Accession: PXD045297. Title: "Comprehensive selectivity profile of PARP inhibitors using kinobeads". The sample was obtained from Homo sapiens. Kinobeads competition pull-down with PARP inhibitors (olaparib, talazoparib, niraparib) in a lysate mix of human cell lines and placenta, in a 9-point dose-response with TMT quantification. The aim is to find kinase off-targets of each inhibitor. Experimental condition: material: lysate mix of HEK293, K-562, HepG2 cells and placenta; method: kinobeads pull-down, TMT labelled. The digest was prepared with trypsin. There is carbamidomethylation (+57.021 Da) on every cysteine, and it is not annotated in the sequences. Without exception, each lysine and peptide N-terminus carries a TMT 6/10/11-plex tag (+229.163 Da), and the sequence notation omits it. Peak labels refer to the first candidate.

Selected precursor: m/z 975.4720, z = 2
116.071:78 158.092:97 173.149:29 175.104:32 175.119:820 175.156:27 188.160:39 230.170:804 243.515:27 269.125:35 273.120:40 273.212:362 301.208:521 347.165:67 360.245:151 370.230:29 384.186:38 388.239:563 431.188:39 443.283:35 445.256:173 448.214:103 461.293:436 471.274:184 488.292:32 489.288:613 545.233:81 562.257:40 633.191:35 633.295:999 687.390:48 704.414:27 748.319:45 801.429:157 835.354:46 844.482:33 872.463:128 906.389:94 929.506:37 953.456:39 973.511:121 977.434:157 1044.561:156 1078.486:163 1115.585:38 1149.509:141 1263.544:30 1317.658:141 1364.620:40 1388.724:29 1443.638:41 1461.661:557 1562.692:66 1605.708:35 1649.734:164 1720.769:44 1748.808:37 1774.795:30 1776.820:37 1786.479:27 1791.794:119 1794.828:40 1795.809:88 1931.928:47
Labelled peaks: 175.12 -> y(1), 347.17 -> y(3), 448.21 -> y(4), 562.26 -> y(5), 633.30 -> y(6), 748.32 -> y(7), 835.35 -> y(8), 906.39 -> y(9), 977.43 -> y(10), 1078.49 -> y(11), 1149.51 -> y(12), 1263.54 -> y(13), 1364.62 -> y(14), 1461.66 -> y(15), 1562.69 -> y(16), 1649.73 -> y(17), 301.21 -> b(1), 388.24 -> b(2), 489.29 -> b(3), 687.39 -> b(5), 801.43 -> b(6), 872.46 -> b(7), 973.51 -> b(8), 1044.56 -> b(9), 1115.59 -> b(10), 1317.66 -> b(12), 158.09 -> y(1)-NH3, 273.12 -> y(2)-NH3, 431.19 -> y(4)-NH3, 545.23 -> y(5)-NH3, 1443.64 -> y(15)-H2O, 370.23 -> b(2)-H2O, 471.27 -> b(3)-H2O, 273.21 -> a(1), 360.25 -> a(2), 461.29 -> a(3), 384.19 -> internal-PTNA, 230.17 -> whole tag
Suggested sequence: ASTPTNATAASDANTGDR [secure, 99%]
Share of listed intensity explained: 87%; Bonds covered: 16 of 17; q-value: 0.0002; Protein's organism: Homo sapiens; Measured neutral mass: 1948.929 Da